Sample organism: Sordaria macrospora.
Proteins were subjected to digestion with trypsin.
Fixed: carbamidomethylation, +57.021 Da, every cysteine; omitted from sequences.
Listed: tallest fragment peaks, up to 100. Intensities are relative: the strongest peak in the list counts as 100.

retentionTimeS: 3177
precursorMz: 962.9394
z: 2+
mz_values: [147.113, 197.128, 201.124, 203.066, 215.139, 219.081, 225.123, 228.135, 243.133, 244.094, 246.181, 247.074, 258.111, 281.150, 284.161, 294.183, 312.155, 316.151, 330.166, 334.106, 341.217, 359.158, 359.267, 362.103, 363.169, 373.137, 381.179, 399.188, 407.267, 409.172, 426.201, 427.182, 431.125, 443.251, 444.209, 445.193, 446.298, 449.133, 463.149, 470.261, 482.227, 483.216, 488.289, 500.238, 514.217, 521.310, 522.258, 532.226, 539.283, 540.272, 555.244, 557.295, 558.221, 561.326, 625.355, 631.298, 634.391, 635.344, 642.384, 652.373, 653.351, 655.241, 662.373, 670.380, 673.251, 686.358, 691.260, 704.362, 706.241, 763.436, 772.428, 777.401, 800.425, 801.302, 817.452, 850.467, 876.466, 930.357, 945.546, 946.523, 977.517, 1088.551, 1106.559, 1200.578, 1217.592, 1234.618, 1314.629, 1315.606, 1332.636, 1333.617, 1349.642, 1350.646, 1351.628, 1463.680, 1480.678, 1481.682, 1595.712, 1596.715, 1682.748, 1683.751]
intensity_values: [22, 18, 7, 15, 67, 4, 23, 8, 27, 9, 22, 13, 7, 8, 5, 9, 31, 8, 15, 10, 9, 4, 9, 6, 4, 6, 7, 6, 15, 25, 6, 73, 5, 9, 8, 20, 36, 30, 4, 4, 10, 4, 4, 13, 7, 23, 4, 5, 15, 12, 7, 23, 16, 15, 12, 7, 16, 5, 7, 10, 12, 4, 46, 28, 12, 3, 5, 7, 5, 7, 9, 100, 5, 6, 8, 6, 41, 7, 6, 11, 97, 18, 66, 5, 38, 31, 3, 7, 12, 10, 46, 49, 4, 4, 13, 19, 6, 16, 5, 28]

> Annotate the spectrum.
147.113 (y1), 246.181 (y2), 359.267 (y3), 446.298 (y4), 561.326 (y5), 662.373 (y6), 777.401 (y7), 876.466 (y8), 977.517 (y9), 1106.559 (y10), 1234.618 (y11), 1349.642 (y12), 1480.678 (y13), 1595.712 (y14), 1682.748 (y15), 243.133 (b2), 330.166 (b3), 445.193 (b4), 691.260 (b6), 1088.551 (y10-H2O), 1217.592 (y11-NH3), 225.123 (b2-H2O), 312.155 (b3-H2O), 427.182 (b4-H2O), 558.221 (b5-H2O), 673.251 (b6-H2O), 801.302 (b7-H2O), 930.357 (b8-H2O), 215.139 (a2), 201.124 (internal LS), 203.066 (internal SD), 219.081 (internal DM-CO), 244.094 (internal DQ), 247.074 (internal DM), 258.111 (internal QE), 316.151 (internal LSD), 334.106 (internal SDM), 359.158 (internal QET), 362.103 (internal DMD), 373.137 (internal DQE), 449.133 (internal SDMD), 1350.646 (y12 M+1), 1481.682 (y13 M+1)

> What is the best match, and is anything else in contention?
{"ELSDMDQETVDTDSLVK": 0.99}

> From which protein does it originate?
Spo76 protein (SPO76, Q9UVY6), residues 56 to 72.